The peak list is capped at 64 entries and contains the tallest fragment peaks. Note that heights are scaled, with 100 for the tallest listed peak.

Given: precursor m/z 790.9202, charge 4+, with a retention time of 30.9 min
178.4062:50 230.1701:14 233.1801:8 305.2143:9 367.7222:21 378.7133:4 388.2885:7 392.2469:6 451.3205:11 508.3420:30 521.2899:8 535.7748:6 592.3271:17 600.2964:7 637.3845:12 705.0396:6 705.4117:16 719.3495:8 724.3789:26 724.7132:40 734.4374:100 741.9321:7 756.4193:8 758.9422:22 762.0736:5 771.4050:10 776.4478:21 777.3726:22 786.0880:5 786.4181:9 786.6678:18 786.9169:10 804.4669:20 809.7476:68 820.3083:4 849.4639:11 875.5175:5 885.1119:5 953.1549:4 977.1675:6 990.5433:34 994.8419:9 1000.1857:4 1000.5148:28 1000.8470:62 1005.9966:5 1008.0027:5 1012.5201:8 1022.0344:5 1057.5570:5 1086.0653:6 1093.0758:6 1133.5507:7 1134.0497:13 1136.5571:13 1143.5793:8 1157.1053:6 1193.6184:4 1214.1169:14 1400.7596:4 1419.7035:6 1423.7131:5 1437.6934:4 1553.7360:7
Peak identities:
m/z 451.32: y1 +K[+304.2071]
m/z 508.34: y2 +G
m/z 637.38: y3 +E
m/z 734.44: y4 +P
m/z 367.72: y4 2+
m/z 849.46: y5 +D
m/z 600.30: y8 2+ +E[+21.9819]AQ
m/z 1553.74: y12
m/z 777.37: y12 2+
m/z 1022.03: y14 2+ +GK[+304.2071]
m/z 1057.56: y15 2+ +A
m/z 1086.07: y16 2+ +G
m/z 724.38: y16 3+
m/z 1143.58: y17 2+ +D
m/z 392.25: b1 +[+304.2071]-S
m/z 521.29: b2 +E
m/z 592.33: b3 +A
m/z 705.41: b4 +L
m/z 776.45: b5 +A
m/z 875.52: b6 +V
m/z 990.54: b7 +D
m/z 804.47: b11 2+
m/z 1214.12: b19 2+
m/z 786.42: parent-H2O 4+
m/z 786.67: parent-NH3 4+
m/z 305.21: whole tag
m/z 724.71: y16 3+ isotope
m/z 786.92: parent-NH3 4+ isotope
Sequence: [+304.2071]-SEALAVDGAGK[+304.2071]PGAEEAQDPEGK[+304.2071] plus a sodium ion in place of a proton (+21.982 Da), site not determined
Conf.: probable

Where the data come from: Species of origin: Homo sapiens. Proteins were cut into peptides with trypsin. Spectra from Orbitrap Fusion Lumos, fragmentation method HCD.